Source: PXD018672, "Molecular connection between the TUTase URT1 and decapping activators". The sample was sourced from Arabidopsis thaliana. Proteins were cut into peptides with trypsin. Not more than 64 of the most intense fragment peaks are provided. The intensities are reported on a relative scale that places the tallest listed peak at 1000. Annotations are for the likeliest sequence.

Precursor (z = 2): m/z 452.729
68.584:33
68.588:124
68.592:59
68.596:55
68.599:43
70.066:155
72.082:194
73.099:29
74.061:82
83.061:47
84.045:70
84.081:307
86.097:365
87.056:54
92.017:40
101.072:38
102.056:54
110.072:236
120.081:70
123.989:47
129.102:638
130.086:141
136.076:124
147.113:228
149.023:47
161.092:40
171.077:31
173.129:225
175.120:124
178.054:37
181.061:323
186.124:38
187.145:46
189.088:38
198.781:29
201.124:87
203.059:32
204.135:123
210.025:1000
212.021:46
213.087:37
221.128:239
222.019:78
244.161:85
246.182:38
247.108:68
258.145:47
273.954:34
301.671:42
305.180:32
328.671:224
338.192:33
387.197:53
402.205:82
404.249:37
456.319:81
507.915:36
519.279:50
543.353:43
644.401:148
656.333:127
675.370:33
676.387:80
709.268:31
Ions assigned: 147.11 -> y1, 204.14 -> y2, 404.25 -> y4, 519.28 -> y5, 656.33 -> y6, 328.67 -> y6++, 402.21 -> y7++, 129.10 -> y1-H2O, 130.09 -> y1-NH3, 186.12 -> y2-H2O, 74.06 -> a1, 221.13 -> a2, 258.15 -> internal LSG, 84.08 -> imm K-NH3, 86.10 -> imm L/I, 110.07 -> imm H, 120.08 -> imm F
Peptide: TFHDLSGK 99%
Calculated monoisotopic mass: 903.4450 Da
Matched intensity: 42%